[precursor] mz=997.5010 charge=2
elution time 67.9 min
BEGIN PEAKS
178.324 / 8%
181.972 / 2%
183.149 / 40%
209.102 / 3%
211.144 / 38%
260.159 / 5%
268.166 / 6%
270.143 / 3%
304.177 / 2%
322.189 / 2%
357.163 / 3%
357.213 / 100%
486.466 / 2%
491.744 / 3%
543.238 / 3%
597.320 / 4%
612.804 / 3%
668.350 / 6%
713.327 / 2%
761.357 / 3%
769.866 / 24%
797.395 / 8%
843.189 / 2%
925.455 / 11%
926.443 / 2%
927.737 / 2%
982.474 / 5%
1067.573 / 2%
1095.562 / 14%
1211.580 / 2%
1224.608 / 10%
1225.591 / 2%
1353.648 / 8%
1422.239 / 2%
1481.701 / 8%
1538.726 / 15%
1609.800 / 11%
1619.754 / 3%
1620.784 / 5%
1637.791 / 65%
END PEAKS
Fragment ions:
- 183.15: internal PI-CO
- 209.10: b2
- 211.14: internal PI
- 260.16: y3
- 268.17: internal PIG
- 304.18: b3-H2O
- 322.19: b3
- 357.21: y4
- 491.74: b9++
- 597.32: b5
- 612.80: b11++
- 668.35: b6
- 761.36: b14-NH3++
- 769.87: b14++
- 797.40: b7
- 925.46: b8
- 982.47: b9
- 1095.56: b10
- 1224.61: b11
- 1353.65: b12
- 1481.70: b13
- 1538.73: b14
- 1609.80: a15
- 1620.78: b15-NH3
- 1637.79: b15
Best match: HAIFQAEQGLEEQGVPIGA
Match probability: 99%
Alternative assignments: n/a
Modified residues: none
Elemental formula: C88H136N24O29
Precursor error: -1.5 ppm
Bonds covered: 14 of 18
Protein: Cytosine deaminase (FGENESH: predicted gene_6.73, A0A0K3CFL8)
Taxon: Rhodotorula toruloides
Measured neutral mass: 1992.987 Da
Cleavage: one end was not made by the enzyme
Stretches of unproven order: H1-A2, F4-Q5, I17-A19

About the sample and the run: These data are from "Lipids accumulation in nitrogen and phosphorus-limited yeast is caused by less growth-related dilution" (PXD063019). The study covers Yarrowia lipolytica and Rhodotorula toruloides. Sample details: strain: IFO0880; material: cells; method: label-free data-dependent acquisition, Orbitrap Fusion Lumos. Protease: trypsin. Spectra were acquired by HCD fragmentation.